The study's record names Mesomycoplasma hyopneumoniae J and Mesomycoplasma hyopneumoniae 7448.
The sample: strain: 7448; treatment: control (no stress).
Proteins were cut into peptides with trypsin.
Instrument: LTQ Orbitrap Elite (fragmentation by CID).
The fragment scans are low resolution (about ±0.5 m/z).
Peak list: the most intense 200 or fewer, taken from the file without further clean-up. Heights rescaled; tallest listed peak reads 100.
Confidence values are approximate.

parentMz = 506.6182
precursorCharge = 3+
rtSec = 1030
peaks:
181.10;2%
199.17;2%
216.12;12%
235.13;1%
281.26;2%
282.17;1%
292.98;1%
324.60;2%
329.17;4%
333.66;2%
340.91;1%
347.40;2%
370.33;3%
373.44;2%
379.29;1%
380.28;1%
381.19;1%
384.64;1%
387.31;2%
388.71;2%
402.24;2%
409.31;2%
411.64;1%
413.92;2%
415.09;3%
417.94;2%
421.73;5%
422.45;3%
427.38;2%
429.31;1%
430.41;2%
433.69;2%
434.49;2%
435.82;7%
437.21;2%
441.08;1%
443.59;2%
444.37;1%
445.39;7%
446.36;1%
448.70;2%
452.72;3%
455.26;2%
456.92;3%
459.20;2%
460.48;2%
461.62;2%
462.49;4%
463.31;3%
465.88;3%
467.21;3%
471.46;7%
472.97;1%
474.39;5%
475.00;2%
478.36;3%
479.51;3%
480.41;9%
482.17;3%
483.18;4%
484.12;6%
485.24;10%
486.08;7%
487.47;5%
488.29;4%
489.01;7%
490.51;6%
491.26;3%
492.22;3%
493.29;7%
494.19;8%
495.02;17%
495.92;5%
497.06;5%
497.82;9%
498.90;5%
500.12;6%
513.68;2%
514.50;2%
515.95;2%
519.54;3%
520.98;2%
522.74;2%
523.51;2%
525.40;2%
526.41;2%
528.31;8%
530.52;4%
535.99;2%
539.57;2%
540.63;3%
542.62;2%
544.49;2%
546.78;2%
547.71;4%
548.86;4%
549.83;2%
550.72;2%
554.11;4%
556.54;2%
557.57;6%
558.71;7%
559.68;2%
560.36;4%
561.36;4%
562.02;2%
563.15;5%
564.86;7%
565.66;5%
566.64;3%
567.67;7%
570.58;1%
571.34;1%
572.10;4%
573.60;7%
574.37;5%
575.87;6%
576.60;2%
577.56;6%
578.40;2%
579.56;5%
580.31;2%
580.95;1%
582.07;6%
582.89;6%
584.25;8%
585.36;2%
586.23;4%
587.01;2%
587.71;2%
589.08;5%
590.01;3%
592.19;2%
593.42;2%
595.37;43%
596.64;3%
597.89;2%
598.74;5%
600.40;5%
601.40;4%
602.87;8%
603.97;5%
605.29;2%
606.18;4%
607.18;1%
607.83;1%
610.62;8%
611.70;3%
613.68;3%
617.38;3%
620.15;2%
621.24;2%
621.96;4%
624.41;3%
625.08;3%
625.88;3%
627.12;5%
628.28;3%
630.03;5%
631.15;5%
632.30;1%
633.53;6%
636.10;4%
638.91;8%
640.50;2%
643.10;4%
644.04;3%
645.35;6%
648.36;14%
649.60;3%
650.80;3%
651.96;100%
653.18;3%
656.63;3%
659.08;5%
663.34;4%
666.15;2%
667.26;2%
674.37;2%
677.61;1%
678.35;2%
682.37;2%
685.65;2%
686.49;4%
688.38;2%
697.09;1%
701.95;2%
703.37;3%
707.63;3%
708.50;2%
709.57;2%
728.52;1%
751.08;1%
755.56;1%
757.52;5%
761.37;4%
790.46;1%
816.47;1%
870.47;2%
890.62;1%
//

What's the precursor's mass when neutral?
Taking the proton mass 1.00728 off the m/z and then multiplying by 3 gives 1516.833 Da.

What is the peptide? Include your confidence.
SQIGNKEIAM(ox)GILK
Assignment confidence: confident

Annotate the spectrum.
y12++	651.96
y11++	595.37
y6+	648.36
b2+	216.12
b3+	329.17

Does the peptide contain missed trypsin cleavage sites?
It contains 1, located after K6.